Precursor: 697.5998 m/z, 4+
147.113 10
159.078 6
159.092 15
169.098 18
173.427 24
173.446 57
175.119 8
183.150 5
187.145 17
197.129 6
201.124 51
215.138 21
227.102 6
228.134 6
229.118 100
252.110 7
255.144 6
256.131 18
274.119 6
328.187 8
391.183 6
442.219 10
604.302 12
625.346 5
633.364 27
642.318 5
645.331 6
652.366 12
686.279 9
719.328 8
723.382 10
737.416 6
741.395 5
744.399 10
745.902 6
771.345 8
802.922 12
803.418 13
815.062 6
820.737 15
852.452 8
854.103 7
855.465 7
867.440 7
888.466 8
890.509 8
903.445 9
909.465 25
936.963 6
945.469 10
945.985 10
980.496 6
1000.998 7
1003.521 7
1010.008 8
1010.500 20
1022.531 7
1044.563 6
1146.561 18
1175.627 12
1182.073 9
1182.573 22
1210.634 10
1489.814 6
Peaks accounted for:
y1	147.11
y5	633.36
y7	890.51
y10	1175.63
y11^2	652.37
y13	1489.81
y14^2	802.92
y15^2	852.45
y17^2	945.47
y18^2	1010.01
y20^2	1146.56
y21^2	1182.07
y22^3	820.74
b2	229.12
b3	328.19
y6-H2O	744.40
y17-NH3^2	936.96
y18-H2O^2	1001.00
a2	201.12
int(AS)	159.08
int(PA)	169.10
int(VP)	197.13
int(EP)	227.10
int(PAS)	256.13
int(SW)	274.12
int(PASWEN(+0.98))	686.28
imm(W)	159.09
y14^2 13C	803.42
y21^2 13C	1182.57
Best hit: VEVPASWEN(+0.98)AVDADKGEVKEPEFIK, 85%
Modified residues: deamidation on N9 | Calculated monoisotopic mass: 2786.3651 Da | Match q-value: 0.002 | Protein: Pyruvate:ferredoxin oxidoreductase (pfo, Q183B6) | Residues: 614-638 | Protein's organism: Clostridioides difficile | Order taken from the database: V1-E2, S6-W7, N9-A10, A13-D14, G16-V18, K19-E20, P21-I24

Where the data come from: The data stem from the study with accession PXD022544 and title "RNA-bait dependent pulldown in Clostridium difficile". organism=Clostridioides difficile 630. Sample conditions: strain: 630; material: cell lysate; extract: RNA-bait pull-down eluate (streptavidin beads). Peptides were produced with trypsin as the protease. Data were collected with HCD fragmentation on Orbitrap Fusion.